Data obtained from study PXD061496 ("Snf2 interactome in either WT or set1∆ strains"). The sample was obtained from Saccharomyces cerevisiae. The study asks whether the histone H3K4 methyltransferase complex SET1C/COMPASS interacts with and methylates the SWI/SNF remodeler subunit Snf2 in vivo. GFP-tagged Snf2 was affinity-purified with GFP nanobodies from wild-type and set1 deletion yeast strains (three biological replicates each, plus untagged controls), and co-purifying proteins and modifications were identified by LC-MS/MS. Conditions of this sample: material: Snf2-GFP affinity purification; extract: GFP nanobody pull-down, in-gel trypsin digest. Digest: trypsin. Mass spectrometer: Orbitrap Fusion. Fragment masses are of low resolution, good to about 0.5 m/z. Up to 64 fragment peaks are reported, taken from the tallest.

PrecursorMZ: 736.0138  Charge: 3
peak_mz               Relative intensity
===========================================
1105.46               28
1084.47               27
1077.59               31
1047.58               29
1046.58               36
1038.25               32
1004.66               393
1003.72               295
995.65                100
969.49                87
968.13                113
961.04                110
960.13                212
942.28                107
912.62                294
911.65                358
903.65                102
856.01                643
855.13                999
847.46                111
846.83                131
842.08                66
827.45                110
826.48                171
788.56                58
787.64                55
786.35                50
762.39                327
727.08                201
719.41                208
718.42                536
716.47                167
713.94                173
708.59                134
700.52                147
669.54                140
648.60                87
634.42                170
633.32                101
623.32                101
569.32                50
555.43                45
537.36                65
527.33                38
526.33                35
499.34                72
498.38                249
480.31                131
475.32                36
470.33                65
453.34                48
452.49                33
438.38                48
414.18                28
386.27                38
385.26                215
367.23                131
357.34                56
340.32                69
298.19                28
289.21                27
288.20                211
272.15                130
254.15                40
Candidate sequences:
#1 SLALLGYNFDGSAIEDDDIR and a sodium ion in place of a proton (+21.982 Da), position not fixed by the fragments [fairly confident]
From protein: SWI/SNF chromatin-remodeling complex subunit SNF5 (SNF5, P18480); Precursor neutral mass: 2205.020 Da
Peak annotations: b3-H2O (254.15) | b3 (272.15) | y2 (288.20) | b4-H2O (367.23) | b4 (385.26) | y7^2 (438.38) | a5 (470.33) | b5-H2O (480.31) | b5 (498.38) | b5 M+1 (499.34) | a6 (527.33) | b6 (555.43) | y5 (633.32) | b14-H2O^2 (713.94) | b7 (718.42) | b7 M+1 (719.41) | y6 (762.39) | b15^2 (787.64) | y14^2 (826.48) | y15^2 (855.13) | y16^2 (911.65) | b18^2 (960.13) | y17^2 (968.13) | y18^2 (1003.72)